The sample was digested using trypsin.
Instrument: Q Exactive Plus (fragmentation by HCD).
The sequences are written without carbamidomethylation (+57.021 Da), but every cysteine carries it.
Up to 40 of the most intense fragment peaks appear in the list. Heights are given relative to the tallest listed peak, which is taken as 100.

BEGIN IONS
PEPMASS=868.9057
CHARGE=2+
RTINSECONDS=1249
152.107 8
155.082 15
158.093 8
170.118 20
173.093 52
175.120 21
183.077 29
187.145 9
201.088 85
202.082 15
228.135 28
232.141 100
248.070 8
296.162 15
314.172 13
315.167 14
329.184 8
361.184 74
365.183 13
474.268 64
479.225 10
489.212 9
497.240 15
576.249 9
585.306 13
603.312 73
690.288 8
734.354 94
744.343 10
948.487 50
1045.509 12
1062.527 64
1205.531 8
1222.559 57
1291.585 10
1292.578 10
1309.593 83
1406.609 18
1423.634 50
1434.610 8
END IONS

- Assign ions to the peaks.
  175.120 = y1 +R, 232.141 = y2 +G, 361.184 = y3 +E, 474.268 = y4 +I, 603.312 = y5 +E, 734.354 = y6 +M, 948.487 = y7 +K(+86.04), 1062.527 = y8 +N, 1222.559 = y9 +C, 1309.593 = y10 +S, 1423.634 = y11 +N, 201.088 = b2 +EA, 314.172 = b3 +L, 158.093 = y1-NH3, 585.306 = y5-H2O, 1045.509 = y8-NH3, 1205.531 = y9-NH3, 1291.585 = y10-H2O, 1406.609 = y11-NH3, 183.077 = b2-H2O, 296.162 = b3-H2O, 497.240 = b5-H2O, 173.093 = a2, 202.082 = internal NS, 228.135 = internal LN, 248.070 = internal SC, 315.167 = internal LNS, 329.184 = internal NK(+86.04), 489.212 = internal CNK(+86.04), 576.249 = internal SCNK(+86.04), 1292.578 = y10-H2O M+1

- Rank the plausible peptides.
  #1 EALNSCNK(+86.04)MEIEGR (0.90)